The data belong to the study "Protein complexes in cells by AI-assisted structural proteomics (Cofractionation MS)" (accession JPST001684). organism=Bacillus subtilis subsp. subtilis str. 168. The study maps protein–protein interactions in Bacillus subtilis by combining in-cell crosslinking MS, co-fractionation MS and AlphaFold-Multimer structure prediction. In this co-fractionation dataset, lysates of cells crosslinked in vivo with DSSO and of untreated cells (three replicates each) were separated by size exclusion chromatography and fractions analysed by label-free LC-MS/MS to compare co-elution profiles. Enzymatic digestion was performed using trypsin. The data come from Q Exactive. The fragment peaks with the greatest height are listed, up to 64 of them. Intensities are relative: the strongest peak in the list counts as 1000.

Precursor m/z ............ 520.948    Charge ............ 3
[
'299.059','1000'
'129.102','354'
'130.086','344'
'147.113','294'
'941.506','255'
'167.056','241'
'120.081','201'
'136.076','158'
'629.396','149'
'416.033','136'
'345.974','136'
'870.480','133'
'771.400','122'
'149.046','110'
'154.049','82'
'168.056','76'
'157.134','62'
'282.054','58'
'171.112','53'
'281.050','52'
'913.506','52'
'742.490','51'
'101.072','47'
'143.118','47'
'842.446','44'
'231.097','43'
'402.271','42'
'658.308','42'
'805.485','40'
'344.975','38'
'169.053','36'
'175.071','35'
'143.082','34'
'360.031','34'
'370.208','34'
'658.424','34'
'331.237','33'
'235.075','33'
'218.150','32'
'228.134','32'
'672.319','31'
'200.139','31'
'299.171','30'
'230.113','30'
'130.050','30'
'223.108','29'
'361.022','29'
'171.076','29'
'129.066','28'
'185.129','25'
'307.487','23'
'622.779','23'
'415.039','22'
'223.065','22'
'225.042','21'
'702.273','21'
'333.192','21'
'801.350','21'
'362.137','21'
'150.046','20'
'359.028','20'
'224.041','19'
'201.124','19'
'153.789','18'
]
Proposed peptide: GATEVDM(ox)VINIAALK
P(correct): 95%
Mods: oxidation on M7
Formula: C67H117N17O23S
Calculated monoisotopic mass: 1559.8229 Da
Protein: Deoxyribose-phosphate aldolase (deoC, P39121)
Residues: 84-98
Species: Bacillus subtilis
Order not fixed by the main ion series: G1-A2, E4-V8, N10-I11, A13-L14
Ion assignments:
- a2, 101.072
- b2, 129.066
- y1-H2O, 129.102
- y1-NH3, 130.086
- y1, 147.113
- b3, 230.113
- y3, 331.237
- y4, 402.271
- y6, 629.396
- b7-H2O, 702.273
- y7, 742.490
- b8-H2O, 801.350